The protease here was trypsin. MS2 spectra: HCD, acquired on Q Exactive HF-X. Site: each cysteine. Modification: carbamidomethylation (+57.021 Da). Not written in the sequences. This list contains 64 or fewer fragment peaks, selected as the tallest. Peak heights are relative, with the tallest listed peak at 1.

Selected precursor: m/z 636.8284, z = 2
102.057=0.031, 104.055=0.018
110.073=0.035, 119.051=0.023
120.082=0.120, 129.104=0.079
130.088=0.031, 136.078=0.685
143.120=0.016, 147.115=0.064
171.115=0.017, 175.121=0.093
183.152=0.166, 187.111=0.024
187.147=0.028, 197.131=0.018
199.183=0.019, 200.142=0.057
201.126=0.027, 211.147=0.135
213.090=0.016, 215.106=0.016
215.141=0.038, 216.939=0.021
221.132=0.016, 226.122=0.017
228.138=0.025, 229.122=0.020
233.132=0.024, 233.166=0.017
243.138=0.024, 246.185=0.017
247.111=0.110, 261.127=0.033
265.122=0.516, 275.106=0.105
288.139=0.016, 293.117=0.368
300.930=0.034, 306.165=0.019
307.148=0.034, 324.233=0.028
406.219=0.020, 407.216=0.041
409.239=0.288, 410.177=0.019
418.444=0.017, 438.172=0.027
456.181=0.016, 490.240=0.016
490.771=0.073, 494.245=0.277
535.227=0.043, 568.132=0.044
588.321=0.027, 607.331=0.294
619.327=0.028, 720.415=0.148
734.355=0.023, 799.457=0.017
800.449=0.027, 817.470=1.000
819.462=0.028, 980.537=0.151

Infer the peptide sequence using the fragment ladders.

The precursor at m/z 636.8284, charge 2+, has a neutral mass of 1271.642 Da.

For the y series, read from the C-terminus and start from water plus a proton (19.018):
y1 175.121: +156.103 = R
y2 306.165: +131.044 = M
y3 407.216: +101.051 = T
y4 494.245: +87.029 = S
y5 607.331: +113.086 = L/I
y6 720.415: +113.084 = L/I
y7 817.470: +97.055 = P
y8 980.537: +163.067 = Y
From the last y ion up to MH+: 292.11 = tentatively E + Y, order unknown

b series | from N-terminus | start H+ (1.007):
b2 293.117: +292.110 = tentatively E + Y, order unknown
b3 456.181: +163.064 = Y

That gives [292.110]YPLLSTMR; these steps do not settle the rest. Mass does not tell L from I, so L stands for either.

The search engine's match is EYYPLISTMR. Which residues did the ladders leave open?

Gap 292.110 -> EY (292.106)
Peptide mass: 1271.622 Da (calculated).

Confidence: near certain
Interpreted peaks: 817.470 -> y7; 136.078 -> immonium Y; 265.122 -> a2; 293.117 -> b2; 607.331 -> y5; 409.239 -> y7++; 494.245 -> y4; 183.152 -> int(PL-CO); 980.537 -> y8; 720.415 -> y6; 211.147 -> int(PL); 275.106 -> b2-H2O; 175.121 -> y1; 490.771 -> y8++; 535.227 -> b4-H2O; 407.216 -> y3; 261.127 -> int(YP); 102.057 -> a1; 324.233 -> int(PLI); 438.172 -> b3-H2O; 201.126 -> int(IS); 800.449 -> y7-NH3; 233.132 -> int(YP-CO); 306.165 -> y2; 104.055 -> immonium M; 799.457 -> y7-H2O; 456.181 -> b3